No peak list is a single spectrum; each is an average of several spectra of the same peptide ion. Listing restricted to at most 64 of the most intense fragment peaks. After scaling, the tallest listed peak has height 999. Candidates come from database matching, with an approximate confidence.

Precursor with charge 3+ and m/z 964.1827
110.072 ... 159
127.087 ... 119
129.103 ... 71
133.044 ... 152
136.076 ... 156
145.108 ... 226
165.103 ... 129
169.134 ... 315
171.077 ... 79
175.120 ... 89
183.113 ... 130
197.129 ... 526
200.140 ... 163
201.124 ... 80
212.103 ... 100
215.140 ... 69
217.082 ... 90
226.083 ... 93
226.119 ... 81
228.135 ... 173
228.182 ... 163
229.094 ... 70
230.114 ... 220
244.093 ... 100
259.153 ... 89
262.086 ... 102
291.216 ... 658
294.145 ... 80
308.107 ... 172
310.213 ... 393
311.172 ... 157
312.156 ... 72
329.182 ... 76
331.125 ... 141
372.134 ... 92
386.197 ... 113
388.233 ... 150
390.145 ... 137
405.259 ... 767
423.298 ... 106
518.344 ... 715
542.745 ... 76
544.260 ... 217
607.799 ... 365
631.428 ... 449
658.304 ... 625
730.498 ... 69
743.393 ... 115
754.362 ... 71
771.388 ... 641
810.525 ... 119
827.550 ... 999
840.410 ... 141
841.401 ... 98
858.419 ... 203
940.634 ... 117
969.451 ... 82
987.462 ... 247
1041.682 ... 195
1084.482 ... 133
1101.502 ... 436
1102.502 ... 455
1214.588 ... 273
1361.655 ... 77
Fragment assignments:
291.216  y1 +K(+144.10)
405.259  y2 +N
518.344  y3 +L
631.428  y4 +I
730.498  y5 +V
827.550  y6 +P
940.634  y7 +L
1041.682  y8 +T
259.153  b1 +(+144.10)-N
544.260  b4 +NGN
658.304  b5 +N
771.388  b6 +L
858.419  b7 +S
987.462  b8 +E
1101.502  b9 +N
1214.588  b10 +I
1361.655  b11 +F
388.233  y2-NH3
810.525  y6-NH3
754.362  b6-NH3
840.410  b7-H2O
841.401  b7-NH3
969.451  b8-H2O
1084.482  b9-NH3
743.393  a6
169.134  internal-PV-CO
183.113  internal-LS-H2O
197.129  internal-PV
200.140  internal-NL-CO
201.124  internal-LS
212.103  internal-TQ-H2O
215.140  internal-TL
217.082  internal-SE
226.083  internal-EN-H2O
228.135  internal-NL
229.094  internal-NN
230.114  internal-TQ
244.093  internal-EN
262.086  internal-C(+57.02)T
308.107  internal-FC(+57.02)
310.213  internal-LPV
311.172  internal-TQV-H2O
329.182  internal-TQV
331.125  internal-SEN
372.134  internal-C(+57.02)TQ-H2O
390.145  internal-C(+57.02)TQ
423.298  internal-LPVI
133.044  imm(C(cam))
145.108  tag ion
1102.502  b9 isotope
Peptide call: (+144.10)-NNGNNLSENIFC(+57.02)TQVTLPVILNK(+144.10) (0.99)
Modified residues: an iTRAQ 4-plex tag on the N-terminus, carbamidomethylation on C12 and an iTRAQ 4-plex tag on K23
Theoretical neutral mass: 2889.5262 Da
Residues the ladder does not order: N2-N4, C12-V15

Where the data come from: Sample from Plasmodium falciparum. The data were collected using HCD fragmentation.